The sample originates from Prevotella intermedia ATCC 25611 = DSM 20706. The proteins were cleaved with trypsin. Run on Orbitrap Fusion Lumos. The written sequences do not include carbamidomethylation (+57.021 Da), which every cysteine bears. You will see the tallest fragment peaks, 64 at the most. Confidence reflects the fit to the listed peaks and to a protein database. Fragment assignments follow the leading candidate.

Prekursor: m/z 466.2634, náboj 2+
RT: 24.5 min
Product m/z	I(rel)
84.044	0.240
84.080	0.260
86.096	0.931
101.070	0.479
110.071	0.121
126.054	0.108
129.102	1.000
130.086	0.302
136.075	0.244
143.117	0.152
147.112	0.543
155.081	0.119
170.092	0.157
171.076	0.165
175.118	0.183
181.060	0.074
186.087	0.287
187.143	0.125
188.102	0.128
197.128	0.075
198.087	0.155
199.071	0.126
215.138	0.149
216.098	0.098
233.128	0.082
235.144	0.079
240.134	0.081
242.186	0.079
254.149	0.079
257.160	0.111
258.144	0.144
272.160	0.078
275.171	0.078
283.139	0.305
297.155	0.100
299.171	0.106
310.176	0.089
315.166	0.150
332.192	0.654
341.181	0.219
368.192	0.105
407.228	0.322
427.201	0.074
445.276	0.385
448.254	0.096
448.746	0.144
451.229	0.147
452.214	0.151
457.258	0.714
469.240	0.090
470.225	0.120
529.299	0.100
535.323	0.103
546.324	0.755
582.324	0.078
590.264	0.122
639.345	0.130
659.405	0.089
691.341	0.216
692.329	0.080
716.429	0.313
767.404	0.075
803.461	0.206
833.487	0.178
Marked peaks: 129.102 [y_1-H2O]; 86.096 [imm L/I]; 546.324 [y_5]; 457.258 [p-H2O++]; 332.192 [y_3]; 147.112 [y_1]; 101.070 [a_1]; 445.276 [y_4]; 716.429 [y_7]; 130.086 [y_1-NH3]; 186.087 [internal GQ]; 84.080 [imm K-NH3]; 84.044 [imm Q-NH3]; 803.461 [y_8]; 198.087 [b_2-H2O]; 315.166 [y_3-NH3]; 215.138 [internal LT]; 258.144 [y_2-NH3]; 639.345 [b_7-H2O]; 188.102 [a_2]; 199.071 [b_2-NH3]; 187.143 [internal LT-CO]; 470.225 [b_5-NH3]; 257.160 [y_2-H2O]; 299.171 [internal LGQ]; 368.192 [b_4-H2O]; 529.299 [y_5-NH3]; 216.098 [b_2]; 469.240 [b_5-H2O]; 659.405 [y_6]; 254.149 [internal GLT-H2O]; 272.160 [internal GLT]; 582.324 [b_6-H2O]; 275.171 [y_2]; 767.404 [b_8-H2O]; 197.128 [internal LT-H2O]
ID: QSGLTLGQK (confidence 0.99)
Chemical formula: C39H70N12O14
Calculated mass: 930.5134 Da
Error: -1.3 ppm
Intensity explained: 70%
Backbone bonds with an ion: 8 of 8
Measured neutral mass: 930.512 Da
Order not shown by the fragments: none